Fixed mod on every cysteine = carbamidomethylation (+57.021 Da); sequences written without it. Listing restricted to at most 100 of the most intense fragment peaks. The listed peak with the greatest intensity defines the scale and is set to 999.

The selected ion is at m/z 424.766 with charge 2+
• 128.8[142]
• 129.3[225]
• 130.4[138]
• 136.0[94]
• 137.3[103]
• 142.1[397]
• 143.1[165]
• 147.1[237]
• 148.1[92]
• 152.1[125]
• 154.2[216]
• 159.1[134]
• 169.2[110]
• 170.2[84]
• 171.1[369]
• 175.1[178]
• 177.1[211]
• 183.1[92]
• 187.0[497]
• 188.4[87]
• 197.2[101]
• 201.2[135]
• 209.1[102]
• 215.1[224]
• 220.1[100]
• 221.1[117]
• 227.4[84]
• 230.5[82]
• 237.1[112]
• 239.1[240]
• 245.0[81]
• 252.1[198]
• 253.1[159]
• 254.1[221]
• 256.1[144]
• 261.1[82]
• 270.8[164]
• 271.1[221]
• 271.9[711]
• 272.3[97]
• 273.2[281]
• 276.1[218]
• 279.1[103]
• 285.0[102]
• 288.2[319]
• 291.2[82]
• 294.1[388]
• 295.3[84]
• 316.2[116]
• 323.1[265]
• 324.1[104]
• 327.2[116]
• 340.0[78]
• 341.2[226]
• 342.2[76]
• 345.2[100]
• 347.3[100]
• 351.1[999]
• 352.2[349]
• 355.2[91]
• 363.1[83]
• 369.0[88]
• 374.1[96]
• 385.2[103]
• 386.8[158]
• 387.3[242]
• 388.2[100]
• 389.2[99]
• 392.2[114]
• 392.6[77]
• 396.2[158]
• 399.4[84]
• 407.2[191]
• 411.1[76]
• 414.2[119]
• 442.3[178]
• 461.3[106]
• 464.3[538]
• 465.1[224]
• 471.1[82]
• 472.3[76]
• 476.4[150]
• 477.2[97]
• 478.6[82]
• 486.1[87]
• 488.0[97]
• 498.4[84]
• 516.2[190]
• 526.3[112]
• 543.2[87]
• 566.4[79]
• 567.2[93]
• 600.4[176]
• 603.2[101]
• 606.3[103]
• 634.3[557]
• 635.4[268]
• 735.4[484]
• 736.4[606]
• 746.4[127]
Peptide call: LTGILGFK (prob. 0.99)
Modified residues: none
Formula: C41H69N9O10
Explained intensity: 30%
Bonds covered: 6 of 7
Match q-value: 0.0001
Protein: Toll-Interleukin receptor (Tery_4264, Q10WW3)
Protein positions: 591-598
Species: Trichodesmium erythraeum
Neutral mass: 847.517 Da
Matched peaks: y1 147.1, a2 187.0, b2 215.1, b3-H2O 254.1, y2-H2O 276.1, y2 294.1, y3 351.1, y3 13C 352.2, b4 385.2, y4 464.3, y4 13C 465.1, b5 498.4, y6 634.3, y6 13C 635.4, y7 735.4

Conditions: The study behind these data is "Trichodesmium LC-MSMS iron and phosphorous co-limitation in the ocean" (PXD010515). Species sampled: Trichodesmium erythraeum IMS101. Sample conditions: strain: IMS101. The protein sample was treated with trypsin for digestion. The instrument used was Orbitrap Fusion. Expect fragment mass errors of up to 0.5 m/z.